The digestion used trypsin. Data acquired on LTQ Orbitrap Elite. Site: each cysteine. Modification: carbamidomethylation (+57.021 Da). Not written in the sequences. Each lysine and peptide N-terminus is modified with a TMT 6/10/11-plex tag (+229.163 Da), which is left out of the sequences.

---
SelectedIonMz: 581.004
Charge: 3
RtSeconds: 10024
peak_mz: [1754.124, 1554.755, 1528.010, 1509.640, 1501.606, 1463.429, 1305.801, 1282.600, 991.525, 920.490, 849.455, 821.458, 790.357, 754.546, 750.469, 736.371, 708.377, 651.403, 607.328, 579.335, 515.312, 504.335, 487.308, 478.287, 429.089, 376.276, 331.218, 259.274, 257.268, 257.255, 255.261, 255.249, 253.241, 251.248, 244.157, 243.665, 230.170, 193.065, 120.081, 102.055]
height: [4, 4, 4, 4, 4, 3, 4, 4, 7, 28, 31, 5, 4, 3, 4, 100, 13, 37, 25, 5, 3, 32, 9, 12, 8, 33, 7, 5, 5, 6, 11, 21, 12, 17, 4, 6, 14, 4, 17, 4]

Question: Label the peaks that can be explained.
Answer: 376.28 -> y(1) +K; 504.34 -> y(2) +Q; 651.40 -> y(3) +F; 750.47 -> y(4) +V; 331.22 -> b(1) +T; 478.29 -> b(2) +F; 607.33 -> b(3) +E; 736.37 -> b(4) +E; 849.46 -> b(5) +I; 920.49 -> b(6) +A; 991.53 -> b(7) +A; 487.31 -> y(2)-NH3; 244.16 -> y(2)-NH3++; 579.34 -> a(3); 708.38 -> a(4); 821.46 -> a(5); 102.06 -> imm E; 120.08 -> imm F; 230.17 -> whole tag

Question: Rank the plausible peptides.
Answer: TFEEIAAVFQK
Conf.: 99%